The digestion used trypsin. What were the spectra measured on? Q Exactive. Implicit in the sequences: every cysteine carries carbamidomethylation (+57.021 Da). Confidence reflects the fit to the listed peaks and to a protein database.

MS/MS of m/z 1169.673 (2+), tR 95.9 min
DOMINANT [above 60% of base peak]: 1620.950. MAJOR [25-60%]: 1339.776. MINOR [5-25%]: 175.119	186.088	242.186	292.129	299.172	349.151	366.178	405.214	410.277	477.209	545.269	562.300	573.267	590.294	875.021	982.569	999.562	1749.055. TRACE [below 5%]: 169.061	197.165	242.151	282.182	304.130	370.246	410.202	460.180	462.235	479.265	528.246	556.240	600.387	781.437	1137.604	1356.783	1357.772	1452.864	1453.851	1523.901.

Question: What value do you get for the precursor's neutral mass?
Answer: 2337.331 Da. Working: subtract the proton mass 1.00728 from the m/z, then multiply by 2.

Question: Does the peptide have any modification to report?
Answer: No, there is none to report.

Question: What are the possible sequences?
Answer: GQYQLKPALPFIPGVEVAGVVR (99%)

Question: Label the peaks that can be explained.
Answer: 175.119 y1 | 600.387 y6 | 982.569 y10 | 1339.776 y13 | 1452.864 y14 | 1523.901 y15 | 1620.950 y16 | 1749.055 y17 | 875.021 y17^2 | 186.088 b2 | 349.151 b3 | 477.209 b4 | 590.294 b5 | 999.562 b9 | 1356.783 b12 | 169.061 b2-NH3 | 460.180 b4-NH3 | 573.267 b5-NH3 | 562.300 a5 | 242.151 internal QL | 242.186 internal LK | 282.182 internal PAL | 292.129 internal QY | 370.246 internal QLK | 405.214 internal YQL | 410.277 internal LKPA